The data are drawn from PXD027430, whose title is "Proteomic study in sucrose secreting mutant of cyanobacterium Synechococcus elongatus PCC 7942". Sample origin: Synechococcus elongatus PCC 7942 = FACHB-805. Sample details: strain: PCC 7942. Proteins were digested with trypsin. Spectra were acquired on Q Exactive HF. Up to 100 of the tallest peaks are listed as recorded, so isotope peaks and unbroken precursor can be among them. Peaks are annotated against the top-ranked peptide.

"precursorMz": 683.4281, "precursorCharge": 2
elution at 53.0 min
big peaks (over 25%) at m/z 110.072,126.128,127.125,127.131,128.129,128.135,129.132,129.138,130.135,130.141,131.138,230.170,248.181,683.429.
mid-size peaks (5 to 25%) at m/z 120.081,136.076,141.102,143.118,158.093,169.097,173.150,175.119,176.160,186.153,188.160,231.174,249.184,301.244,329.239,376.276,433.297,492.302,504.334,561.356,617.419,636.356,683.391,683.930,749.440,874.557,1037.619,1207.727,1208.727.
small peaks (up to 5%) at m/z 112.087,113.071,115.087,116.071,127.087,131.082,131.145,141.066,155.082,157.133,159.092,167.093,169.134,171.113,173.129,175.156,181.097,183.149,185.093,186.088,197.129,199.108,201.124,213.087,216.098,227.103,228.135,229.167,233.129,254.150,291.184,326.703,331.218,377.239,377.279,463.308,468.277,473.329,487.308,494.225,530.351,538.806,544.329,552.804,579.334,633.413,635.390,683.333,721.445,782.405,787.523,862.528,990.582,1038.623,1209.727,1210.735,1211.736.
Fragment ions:
y1: 376.276
y2: 504.334
y3: 617.419
y5: 787.523
y6: 874.557
y7: 1037.619
b1: 329.239
b2: 492.302
b3: 579.334
b4: 636.356
b5: 749.440
b6: 862.528
b7: 990.582
y2-NH3: 487.308
a1: 301.244
a5: 721.445
p 2+: 683.429
Imm-Y: 136.076
cleaved tag: 230.170
tag reporter: 126.128
tag reporter: 127.125
tag reporter: 127.131
tag reporter: 128.129
tag reporter: 128.135
tag reporter: 129.132
tag reporter: 129.138
tag reporter: 130.135
tag reporter: 130.141
tag reporter: 131.138
tag reporter: 131.145
cleaved tag isotope: 231.174
y1 isotope: 377.279
p 2+ isotope: 683.930
y7 isotope: 1038.623
Leading candidate: (+229.16)-VYSGILQK(+229.16) (prob. 0.99)
PTMs: a TMT 6/10/11-plex tag on the N-terminus and a TMT 6/10/11-plex tag on K8
Formula: C58[13C]8H110N12[15N]2O16
Precursor error: -1.2 ppm
Matched intensity: 70%
Backbone bonds with an ion: 7 of 7
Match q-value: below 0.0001
Source protein: Elongation factor G (fusA, Q31PV4)
Residues: 330-337
Precursor neutral mass: 1364.842 Da
Stretches of unproven order: none